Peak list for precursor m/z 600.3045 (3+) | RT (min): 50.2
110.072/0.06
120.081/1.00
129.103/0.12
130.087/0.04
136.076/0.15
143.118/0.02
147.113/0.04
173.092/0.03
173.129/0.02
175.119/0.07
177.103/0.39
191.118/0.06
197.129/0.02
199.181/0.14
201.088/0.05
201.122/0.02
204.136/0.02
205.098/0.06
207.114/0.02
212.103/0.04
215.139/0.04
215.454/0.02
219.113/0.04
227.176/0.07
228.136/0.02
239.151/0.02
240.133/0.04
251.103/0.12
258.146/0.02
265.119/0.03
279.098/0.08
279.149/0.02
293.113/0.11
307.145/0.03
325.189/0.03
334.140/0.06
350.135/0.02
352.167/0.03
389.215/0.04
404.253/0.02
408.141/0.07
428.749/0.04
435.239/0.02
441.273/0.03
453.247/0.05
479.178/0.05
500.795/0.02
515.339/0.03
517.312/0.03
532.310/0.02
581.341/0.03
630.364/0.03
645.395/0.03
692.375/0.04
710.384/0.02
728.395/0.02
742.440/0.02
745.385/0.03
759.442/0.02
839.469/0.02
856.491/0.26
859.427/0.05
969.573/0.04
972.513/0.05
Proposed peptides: {"GFFADYEIPNLQKEK": 0.99}
Modified residues: none
Chemical formula: C84H123N19O25
Bonds covered: 9 of 14
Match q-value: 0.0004
Source protein: ADP-ribosyl cyclase/cyclic ADP-ribose hydrolase 2 (BST1, Q10588)
Species: Homo sapiens
Measured neutral mass: 1797.892 Da
Stretches of unproven order: G1-F2, A4-E7, K13-E14
Fragment matches:
110.072/0.06 n/a
120.081/1.00 immonium F
129.103/0.12 y1-H2O
130.087/0.04 y1-NH3
136.076/0.15 immonium Y
143.118/0.02 n/a
147.113/0.04 y1
173.092/0.03 n/a
173.129/0.02 n/a
175.119/0.07 n/a
177.103/0.39 a2
191.118/0.06 int FA-CO
197.129/0.02 n/a
199.181/0.14 n/a
201.088/0.05 n/a
201.122/0.02 n/a
204.136/0.02 n/a
205.098/0.06 b2
207.114/0.02 n/a
212.103/0.04 int PN
215.139/0.04 n/a
215.454/0.02 n/a
219.113/0.04 int FA
227.176/0.07 n/a
228.136/0.02 int NL
239.151/0.02 n/a
240.133/0.04 n/a
251.103/0.12 int DY-CO
258.146/0.02 y2-H2O
265.119/0.03 int YE-CO
279.098/0.08 int DY
279.149/0.02 n/a
293.113/0.11 int YE
307.145/0.03 n/a
325.189/0.03 int IPN
334.140/0.06 int FAD
350.135/0.02 int ADY
352.167/0.03 b3
389.215/0.04 n/a
404.253/0.02 y3
408.141/0.07 int DYE
428.749/0.04 y7^2+
435.239/0.02 n/a
441.273/0.03 n/a
453.247/0.05 int PNLQ
479.178/0.05 int ADYE
500.795/0.02 n/a
515.339/0.03 n/a
517.312/0.03 n/a
532.310/0.02 y4
581.341/0.03 int PNLQK
630.364/0.03 n/a
645.395/0.03 y5
692.375/0.04 n/a
710.384/0.02 int PNLQKE
728.395/0.02 n/a
742.440/0.02 n/a
745.385/0.03 n/a
759.442/0.02 y6
839.469/0.02 y7-NH3
856.491/0.26 y7
859.427/0.05 n/a
969.573/0.04 y8
972.513/0.05 n/a

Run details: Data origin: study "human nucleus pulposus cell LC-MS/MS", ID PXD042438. Sample organism: Homo sapiens. Recorded for this sample: material: nucleus pulposus cells; extract: co-immunoprecipitate, SDS-PAGE in-gel digest. Protease used: trypsin. The mass spectrometer used was Q Exactive, with HCD as the fragmentation method.